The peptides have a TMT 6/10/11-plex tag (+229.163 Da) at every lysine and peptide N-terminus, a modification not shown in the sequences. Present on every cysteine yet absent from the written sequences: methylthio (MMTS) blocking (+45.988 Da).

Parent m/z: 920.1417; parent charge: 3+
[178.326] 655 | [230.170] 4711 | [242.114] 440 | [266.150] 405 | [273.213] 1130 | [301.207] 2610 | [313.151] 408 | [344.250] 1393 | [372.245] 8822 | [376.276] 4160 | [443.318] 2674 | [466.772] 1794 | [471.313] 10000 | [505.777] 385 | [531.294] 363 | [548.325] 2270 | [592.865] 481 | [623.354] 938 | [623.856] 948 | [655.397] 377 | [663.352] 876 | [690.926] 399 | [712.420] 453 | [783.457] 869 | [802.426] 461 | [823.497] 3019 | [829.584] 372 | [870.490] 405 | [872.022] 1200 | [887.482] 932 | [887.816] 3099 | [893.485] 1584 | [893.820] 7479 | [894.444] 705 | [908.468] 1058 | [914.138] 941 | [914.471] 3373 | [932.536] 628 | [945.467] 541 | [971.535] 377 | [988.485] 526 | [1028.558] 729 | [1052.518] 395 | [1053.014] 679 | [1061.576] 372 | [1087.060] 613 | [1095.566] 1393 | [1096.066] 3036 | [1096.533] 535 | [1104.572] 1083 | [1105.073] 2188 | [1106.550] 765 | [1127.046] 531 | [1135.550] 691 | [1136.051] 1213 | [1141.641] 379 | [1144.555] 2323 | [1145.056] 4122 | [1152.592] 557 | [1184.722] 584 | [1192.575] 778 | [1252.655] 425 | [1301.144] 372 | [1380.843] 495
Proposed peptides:
1. AAVPSGASTGIY[Phospho]EALELRDGDK (confidence 99%)
Measured neutral mass: 2757.403 Da
Peak assignments:
ion	m/z
y1	376.276
y3	548.325
y4	663.352
y6	932.536
y6++	466.772
y7	1061.576
y7++	531.294
y9++	623.354
y13++	894.444
y15++	988.485
y17++	1052.518
y19++	1144.555
b1	301.207
b2	372.245
b3	471.313
b5	655.397
b6	712.420
b7	783.457
b8	870.490
b9	971.535
b10	1028.558
b11	1141.641
y3-NH3++	266.150
y5-NH3	802.426
y19-H2O++	1135.550
y19-NH3++	1136.051
a1	273.213
a2	344.250
a3	443.318
precursor-H3PO4+++	887.482
precursor-H2O+++	914.138
precursor-NH3+++	914.471
internal PSG	242.114
internal PSGA	313.151
intact tag	230.170
y9++ M+1	623.856
y17++ M+1	1053.014
y19++ M+1	1145.056

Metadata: The analysed material came from Mus musculus. Conditions of this sample: strain: C57BL/6J; material: quadriceps muscle; extract: TiO2 phosphopeptide enrichment (acetyl-lysine flow-through); sex: male; mixed groups: young, aged, aged + Corylin, pooled reference. The protein sample was treated with trypsin for digestion. Spectrometer: Orbitrap Fusion Lumos.